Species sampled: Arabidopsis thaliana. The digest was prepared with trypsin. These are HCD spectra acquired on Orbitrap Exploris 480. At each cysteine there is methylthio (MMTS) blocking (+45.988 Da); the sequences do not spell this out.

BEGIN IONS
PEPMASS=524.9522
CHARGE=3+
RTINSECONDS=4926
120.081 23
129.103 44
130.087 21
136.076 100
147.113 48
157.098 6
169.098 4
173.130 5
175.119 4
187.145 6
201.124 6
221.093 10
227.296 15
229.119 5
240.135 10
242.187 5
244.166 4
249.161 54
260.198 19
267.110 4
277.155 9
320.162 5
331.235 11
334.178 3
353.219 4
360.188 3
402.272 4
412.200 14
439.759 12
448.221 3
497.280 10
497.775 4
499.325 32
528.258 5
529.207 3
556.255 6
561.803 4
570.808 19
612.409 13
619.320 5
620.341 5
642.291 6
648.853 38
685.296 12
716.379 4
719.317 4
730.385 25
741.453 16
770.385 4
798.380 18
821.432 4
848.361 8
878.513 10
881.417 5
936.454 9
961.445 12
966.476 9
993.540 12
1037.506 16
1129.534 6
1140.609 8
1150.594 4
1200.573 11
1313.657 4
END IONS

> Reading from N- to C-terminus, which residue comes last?
It is lysine (K).

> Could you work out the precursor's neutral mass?
1571.835 Da, obtained as 3 × (m/z − 1.00728).

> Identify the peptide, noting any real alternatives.
IYGVFDHQ[Deamidated]LPAALK, 99%

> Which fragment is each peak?
m/z 120.08: F immonium
m/z 129.10: y1-H2O
m/z 130.09: y1-NH3
m/z 136.08: Y immonium
m/z 147.11: y1
m/z 157.10: internal-GV
m/z 169.10: internal-PA
m/z 221.09: internal-YG
m/z 240.14: internal-PAA
m/z 242.19: y2-H2O
m/z 249.16: a2
m/z 260.20: y2
m/z 267.11: internal-HQ[Deamidated]
m/z 277.16: b2
m/z 320.16: internal-YGV
m/z 331.24: y3
m/z 334.18: b3
m/z 353.22: internal-LPAA
m/z 402.27: y4
m/z 439.76: y8++
m/z 499.33: y5
m/z 529.21: internal-FDHQ[Deamidated]
m/z 561.80: y10-H2O++
m/z 570.81: y10++
m/z 612.41: y6
m/z 620.34: y11++
m/z 648.85: y12++
m/z 730.39: y13++
m/z 741.45: y7
m/z 878.51: y8
m/z 961.45: b8
m/z 993.54: y9
m/z 1140.61: y10
m/z 1313.66: b12

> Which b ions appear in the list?
b2, b3, b8 and b12.